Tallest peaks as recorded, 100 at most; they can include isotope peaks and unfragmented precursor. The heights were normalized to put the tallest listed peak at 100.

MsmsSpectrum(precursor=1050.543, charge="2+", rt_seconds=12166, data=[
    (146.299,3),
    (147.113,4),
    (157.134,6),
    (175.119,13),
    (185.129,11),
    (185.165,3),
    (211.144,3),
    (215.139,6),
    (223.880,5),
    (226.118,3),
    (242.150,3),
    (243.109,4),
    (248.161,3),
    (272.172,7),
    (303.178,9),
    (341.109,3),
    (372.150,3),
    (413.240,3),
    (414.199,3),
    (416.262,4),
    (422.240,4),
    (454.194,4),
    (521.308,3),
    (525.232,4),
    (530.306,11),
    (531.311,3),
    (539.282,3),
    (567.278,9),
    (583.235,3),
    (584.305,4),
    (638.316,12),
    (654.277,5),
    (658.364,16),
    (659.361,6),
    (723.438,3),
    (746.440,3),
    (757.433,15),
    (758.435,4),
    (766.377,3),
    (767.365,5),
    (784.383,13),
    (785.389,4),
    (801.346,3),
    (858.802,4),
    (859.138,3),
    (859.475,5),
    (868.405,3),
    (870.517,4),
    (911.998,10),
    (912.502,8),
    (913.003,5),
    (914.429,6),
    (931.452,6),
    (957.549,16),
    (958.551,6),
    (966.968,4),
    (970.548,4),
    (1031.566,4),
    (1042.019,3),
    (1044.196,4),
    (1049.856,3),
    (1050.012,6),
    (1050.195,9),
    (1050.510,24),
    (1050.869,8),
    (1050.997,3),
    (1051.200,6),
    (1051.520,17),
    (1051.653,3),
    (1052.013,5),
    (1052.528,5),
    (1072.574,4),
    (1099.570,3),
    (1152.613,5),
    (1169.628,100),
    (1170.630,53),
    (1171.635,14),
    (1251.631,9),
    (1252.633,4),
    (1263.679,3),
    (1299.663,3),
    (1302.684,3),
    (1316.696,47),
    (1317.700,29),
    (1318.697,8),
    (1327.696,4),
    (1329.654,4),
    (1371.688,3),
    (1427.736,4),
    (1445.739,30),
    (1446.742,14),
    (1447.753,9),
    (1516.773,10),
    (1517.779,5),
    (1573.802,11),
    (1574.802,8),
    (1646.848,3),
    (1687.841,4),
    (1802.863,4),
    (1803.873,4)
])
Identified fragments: y1 at 175.119 | y2 at 303.178 | y3 at 416.262 | y4 at 530.306 | y5 at 658.364 | y6 at 757.433 | y7 at 870.517 | y8 at 957.549 | y9 at 1072.574 | y10 at 1169.628 | y11 at 1316.696 | y12 at 1445.739 | y13 at 1516.773 | y14 at 1573.802 | y15 at 1687.841 | y16 at 1802.863 | b2 at 185.129 | b4 at 413.240 | b6 at 584.305 | b8 at 784.383 | b9 at 931.452 | y11-NH3 at 1299.663 | y12-H2O at 1427.736 | b6-NH3 at 567.278 | b7-NH3 at 638.316 | b8-H2O at 766.377 | b8-NH3 at 767.365 | b9-NH3 at 914.429 | a2 at 157.134 | precursor-NH3^2+ at 1042.019 | int LQ at 242.150 | int QN at 243.109 | int NGAE at 372.150 | y4 isotope at 531.311 | y6 isotope at 758.435 | b8 isotope at 785.389 | y8 isotope at 958.551 | y10 isotope at 1170.630 | y10 2nd isotope at 1171.635 | y11 isotope at 1317.700 | y11 2nd isotope at 1318.697 | y12 isotope at 1446.742 | y12 2nd isotope at 1447.753 | y13 isotope at 1517.779 | y14 isotope at 1574.802 | y16 isotope at 1803.873
Putative peptide: ALLDNGAEFPDSLVQNLQR
Chance of being right: 99%
Lower-ranked matches: nothing close
Formula: C91H146N26O31
Monoisotopic mass: 2099.0647 Da
Share of listed intensity explained: 68%
Bond coverage: 17 of 18
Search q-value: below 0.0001
From protein: ATP-dependent RNA helicase DHX8 (pea, A1Z9L3)
Protein's organism: Drosophila melanogaster

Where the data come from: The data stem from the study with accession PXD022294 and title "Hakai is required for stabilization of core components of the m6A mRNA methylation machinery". The sample originates from Drosophila melanogaster. Conditions of this sample: strain: S2R+; material: cells; genotype: control knockdown (lacZ dsRNA). The protease here was trypsin. The spectra come from Q Exactive Plus, and fragmentation was by HCD.